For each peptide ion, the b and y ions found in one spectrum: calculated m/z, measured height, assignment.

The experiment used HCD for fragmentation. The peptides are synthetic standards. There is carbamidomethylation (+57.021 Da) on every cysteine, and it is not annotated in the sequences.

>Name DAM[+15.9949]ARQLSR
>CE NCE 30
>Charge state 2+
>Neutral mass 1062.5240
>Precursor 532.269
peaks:
175.119   65 y1
187.071   7 b2
262.151   18 y2
334.107   5 b3
365.720   12 y6²⁺
375.235   12 y3
439.237   4 y7²⁺
474.756   100 y8²⁺
503.294   21 y4
689.304   5 b6
802.388   6 b7
889.420   13 b8

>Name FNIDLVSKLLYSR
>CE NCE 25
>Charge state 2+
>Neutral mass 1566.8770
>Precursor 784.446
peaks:
175.119   8 y1
262.119   61 b2
262.151   13 y2
375.203   15 b3
425.214   26 y3
490.230   38 b4
538.298   26 y4
539.835   16 y9²⁺
597.348   18 y10²⁺
603.314   24 b5
651.382   31 y5
653.890   59 y11²⁺
702.382   23 b6
710.912   24 y12²⁺
779.477   26 y6
789.414   7 b7
866.509   100 y7
917.509   6 b8
965.578   62 y8
1030.593   14 b9
1078.662   28 y9
1143.677   10 b10
1193.689   41 y10
1306.741   19 b11
1306.773   19 y11
1393.773   2 b12

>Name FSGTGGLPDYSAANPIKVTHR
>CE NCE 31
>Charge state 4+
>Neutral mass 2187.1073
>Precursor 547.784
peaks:
175.119   12 y1
207.116   11 y3²⁺
235.108   7 b2
292.129   2 b3
312.178   4 y2
320.698   3 y5²⁺
377.240   1 y6²⁺
393.177   3 b4
398.563   1 y11³⁺
413.226   13 y3
425.767   19 y7²⁺
450.198   1 b5
452.918   2 y12³⁺
482.788   11 y8²⁺
491.260   1 y13³⁺
507.220   11 b6
512.294   18 y4
518.307   18 y9²⁺
523.611   100 y14³⁺
553.825   38 y10²⁺
561.306   1 y15³⁺
597.341   75 y11²⁺
620.304   13 b7
640.389   23 y5
678.873   55 y12²⁺
717.357   1 b8
736.386   46 y13²⁺
784.913   46 y14²⁺
832.384   6 b9
841.455   1 y15²⁺
850.526   22 y7
869.965   1 y16²⁺
898.476   2 y17²⁺
964.569   6 y8
995.447   1 b10
1035.606   3 y9
1106.643   2 y10
1193.675   1 y11

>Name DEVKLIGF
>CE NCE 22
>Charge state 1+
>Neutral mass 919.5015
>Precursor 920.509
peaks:
245.077   3 b2
344.145   11 b3
472.240   13 b4
577.371   9 y5
585.324   51 b5
676.439   7 y6
698.408   100 b6
755.430   23 b7
805.482   4 y7

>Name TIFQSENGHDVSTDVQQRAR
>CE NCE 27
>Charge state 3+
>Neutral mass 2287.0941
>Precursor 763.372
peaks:
175.119   1 y1
215.139   31 b2
362.207   7 b3
379.225   11 y6²⁺
490.266   3 b4
530.778   3 y9²⁺
577.298   1 b5
580.313   7 y10²⁺
637.826   4 y11²⁺
706.355   7 y12²⁺
734.866   13 y13²⁺
791.888   25 y14²⁺
856.409   16 y15²⁺
899.925   86 y16²⁺
963.954   41 y17²⁺
1037.489   100 y18²⁺
1159.618   4 y10

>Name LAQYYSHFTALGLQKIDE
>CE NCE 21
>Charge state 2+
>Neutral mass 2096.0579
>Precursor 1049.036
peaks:
185.128   2 b2
313.187   10 b3
476.250   5 b4
504.266   20 y4
556.264   2 b9²⁺
632.325   11 y5
639.314   6 b5
726.346   4 b6
733.377   2 b13²⁺
745.409   5 y6
797.407   6 b14²⁺
802.430   28 y7
861.454   13 b15²⁺
863.405   7 b7
892.946   8 y15²⁺
915.515   13 y8
917.996   100 b16²⁺
956.976   18 y16²⁺
975.510   80 b17²⁺
986.552   9 y9
992.494   3 y17²⁺
1010.473   15 b8
1087.599   10 y10
1111.521   11 b9
1182.558   13 b10
1234.668   7 y11
1295.642   26 b11
1352.663   6 b12
1371.727   8 y12
1458.759   10 y13
1465.747   15 b13
1593.806   15 b14
1621.822   7 y14

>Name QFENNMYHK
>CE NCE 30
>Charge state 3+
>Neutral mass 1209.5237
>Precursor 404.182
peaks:
147.113   41 y1
224.121   2 y3²⁺
276.134   4 b2
284.172   67 y2
289.641   4 y4²⁺
346.663   8 y5²⁺
403.684   24 y6²⁺
405.177   7 b3
447.235   100 y3
468.206   10 y7²⁺
541.740   3 y8²⁺
578.276   68 y4
633.263   6 b5
692.318   22 y5
806.361   17 y6
935.404   5 y7

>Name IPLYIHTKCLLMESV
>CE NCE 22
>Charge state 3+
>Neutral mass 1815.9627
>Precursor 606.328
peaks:
118.086   36 y1
205.118   100 y2
211.144   25 b2
324.228   7 b3
334.161   14 y3
369.221   3 b6²⁺
465.201   9 y4
487.292   7 b4
563.807   5 b9²⁺
578.285   5 y5
600.376   3 b5
620.350   19 b10²⁺
665.846   3 y11²⁺
676.892   26 b11²⁺
737.434   3 b6
742.412   40 b12²⁺
747.378   11 y12²⁺
803.920   40 y13²⁺
806.933   61 b13²⁺
838.482   2 b7
850.449   40 b14²⁺
852.447   95 y14²⁺
1080.543   4 y9
1239.692   6 b10

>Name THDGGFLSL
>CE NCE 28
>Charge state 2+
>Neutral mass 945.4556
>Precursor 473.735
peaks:
110.071   3 imm. H
132.102   65 y1
219.134   100 y2
239.114   16 b2
332.218   3 y3
354.141   6 b3
364.672   3 b7²⁺
408.188   9 b8²⁺
468.184   11 b5
615.252   79 b6
728.336   73 b7
815.368   25 b8

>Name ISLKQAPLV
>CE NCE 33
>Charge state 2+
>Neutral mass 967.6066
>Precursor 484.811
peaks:
118.086   38 y1
201.123   23 b2
231.170   10 y2
285.684   1 b5²⁺
314.207   2 b3
321.203   7 b6²⁺
369.729   19 b7²⁺
399.260   8 y4
426.271   3 b8²⁺
442.302   5 b4
527.319   3 y5
570.361   10 b5
641.398   100 b6
655.414   13 y6
738.451   14 b7
768.498   13 y7
851.535   18 b8
855.530   19 y8

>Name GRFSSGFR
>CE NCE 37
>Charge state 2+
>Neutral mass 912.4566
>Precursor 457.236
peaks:
175.119   78 y1
214.130   25 b2
322.187   4 y2
350.674   3 y6²⁺
361.198   4 b3
379.209   14 y3
428.725   4 y7²⁺
448.230   18 b4
466.241   41 y4
535.262   14 b5
553.273   84 y5
592.284   79 b6
700.341   100 y6
739.352   18 b7

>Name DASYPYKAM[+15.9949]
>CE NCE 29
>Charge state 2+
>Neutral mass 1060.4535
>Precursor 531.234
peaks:
166.053   21 y1
187.071   35 b2
237.090   4 y2
274.103   21 b3
313.154   23 y5²⁺
365.185   8 y3
394.686   7 y6²⁺
528.249   7 y4
625.301   100 y5
788.365   12 y6
875.397   10 y7

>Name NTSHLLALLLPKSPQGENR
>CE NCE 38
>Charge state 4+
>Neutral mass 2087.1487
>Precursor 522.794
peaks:
175.119   30 y1
289.162   17 y2
338.177   11 y9³⁺
350.672   10 y6²⁺
394.188   8 y7²⁺
425.743   5 b8²⁺
440.189   17 b4
458.236   18 y8²⁺
475.226   22 y4
506.762   79 y9²⁺
553.273   22 b5
563.304   12 y10²⁺
619.846   5 y11²⁺
666.357   24 b6
700.337   86 y6
737.394   65 b7
787.369   100 y7
850.478   40 b8
915.464   17 y8
963.562   6 b9
1012.517   27 y9